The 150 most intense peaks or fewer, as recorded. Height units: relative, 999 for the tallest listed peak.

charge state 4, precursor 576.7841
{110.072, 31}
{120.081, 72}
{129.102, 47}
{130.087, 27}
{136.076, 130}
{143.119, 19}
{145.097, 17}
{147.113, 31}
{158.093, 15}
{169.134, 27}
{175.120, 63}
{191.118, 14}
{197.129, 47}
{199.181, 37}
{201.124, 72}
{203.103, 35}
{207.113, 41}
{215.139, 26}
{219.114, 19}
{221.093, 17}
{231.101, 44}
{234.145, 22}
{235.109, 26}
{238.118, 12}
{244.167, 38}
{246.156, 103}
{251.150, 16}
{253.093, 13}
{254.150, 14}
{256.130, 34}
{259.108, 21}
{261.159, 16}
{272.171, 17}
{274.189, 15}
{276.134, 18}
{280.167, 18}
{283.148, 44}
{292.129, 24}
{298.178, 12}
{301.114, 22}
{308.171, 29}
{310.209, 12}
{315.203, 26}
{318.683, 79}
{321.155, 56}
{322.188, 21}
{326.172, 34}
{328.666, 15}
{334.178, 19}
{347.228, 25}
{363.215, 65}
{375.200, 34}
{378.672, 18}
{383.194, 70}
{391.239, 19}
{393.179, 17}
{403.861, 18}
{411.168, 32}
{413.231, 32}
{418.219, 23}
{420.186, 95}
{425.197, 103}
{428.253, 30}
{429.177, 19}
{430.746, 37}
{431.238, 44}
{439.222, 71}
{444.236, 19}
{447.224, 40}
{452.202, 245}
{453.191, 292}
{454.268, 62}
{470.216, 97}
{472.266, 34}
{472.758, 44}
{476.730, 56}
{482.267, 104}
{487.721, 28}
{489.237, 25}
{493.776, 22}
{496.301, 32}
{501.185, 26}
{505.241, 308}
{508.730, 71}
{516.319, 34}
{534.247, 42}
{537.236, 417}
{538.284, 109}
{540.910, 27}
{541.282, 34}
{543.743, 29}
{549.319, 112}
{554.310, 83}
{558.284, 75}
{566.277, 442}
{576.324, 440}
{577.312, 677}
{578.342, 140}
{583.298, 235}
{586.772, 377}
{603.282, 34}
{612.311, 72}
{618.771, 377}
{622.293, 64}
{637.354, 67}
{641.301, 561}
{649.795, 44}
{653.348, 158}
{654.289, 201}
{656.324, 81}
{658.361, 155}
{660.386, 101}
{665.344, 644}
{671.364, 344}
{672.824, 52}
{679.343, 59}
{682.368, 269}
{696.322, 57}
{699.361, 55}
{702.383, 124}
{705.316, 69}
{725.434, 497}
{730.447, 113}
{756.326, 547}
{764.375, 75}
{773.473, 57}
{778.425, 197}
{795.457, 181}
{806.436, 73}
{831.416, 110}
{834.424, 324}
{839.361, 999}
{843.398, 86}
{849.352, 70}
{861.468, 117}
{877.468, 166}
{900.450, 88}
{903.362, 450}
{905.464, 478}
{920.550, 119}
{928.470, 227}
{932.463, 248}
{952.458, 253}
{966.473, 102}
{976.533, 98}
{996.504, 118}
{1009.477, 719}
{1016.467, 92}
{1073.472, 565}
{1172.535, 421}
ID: QFGHLVLTTAYGIM[Oxidation]DHEEAR (confidence 99%)
Modifications: oxidation on M14
Chemical formula: C101H154N28O32S
Theoretical neutral mass: 2303.1005 Da
Precursor error: +3.0 ppm
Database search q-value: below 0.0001
Neutral mass: 2303.107 Da
Order taken from the database: Q1-F2, G3-H4, H16-E17
Ions assigned: [(110.07, "imm. H"), (120.08, "imm. F"), (136.08, "imm. Y"), (158.09, "y1-NH3"), (175.12, "y1"), (246.16, "y2"), (259.11, "b2-NH3"), (276.13, "b2"), (283.15, "b5-H2O++"), (292.13, "internal AYG"), (308.17, "internal GHL"), (321.16, "y5++"), (334.18, "internal YGI"), (375.20, "y3"), (378.67, "y6++"), (393.18, "internal TAYG"), (452.20, "b4-H2O"), (453.19, "b4-NH3"), (470.22, "b4"), (476.73, "y8-CH4SO++"), (505.24, "y9-CH4SO++"), (508.73, "y8++"), (537.24, "y9++"), (566.28, "b5-NH3"), (583.30, "b5"), (586.77, "y10-CH4SO++"), (612.31, "y16+++"), (618.77, "y10++"), (622.29, "y11-CH4SO++"), (641.30, "y5"), (654.29, "y11++"), (665.34, "b6-NH3"), (682.37, "b6"), (756.33, "y6"), (778.43, "b7-NH3"), (795.46, "b7"), (839.36, "y7-CH4SO"), (903.36, "y7"), (1009.48, "y9-CH4SO"), (1073.47, "y9"), (1172.54, "y10-CH4SO")]
Apparently also in the isolation window: RAWSGIYAVPVEGVPK (3+), giving y1 147.11, y2 244.17, b5 558.28, b6 671.36, b7 834.42, b8 905.46

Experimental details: Species listed for the study: Homo sapiens and Toxoplasma gondii RH. The sample: strain: RH AP2XII-1 mAID / AP2XI-2 mAID; material: infected human foreskin fibroblast cells; genotype: AP2XII-1 and AP2XI-2 conditional double knockdown (auxin-inducible degron); treatment: indole-3-acetic acid (AP2 depletion); time: 48 h; medium: DMEM with 10% fetal bovine serum. Digested with trypsin. The spectra were recorded on Q Exactive HF.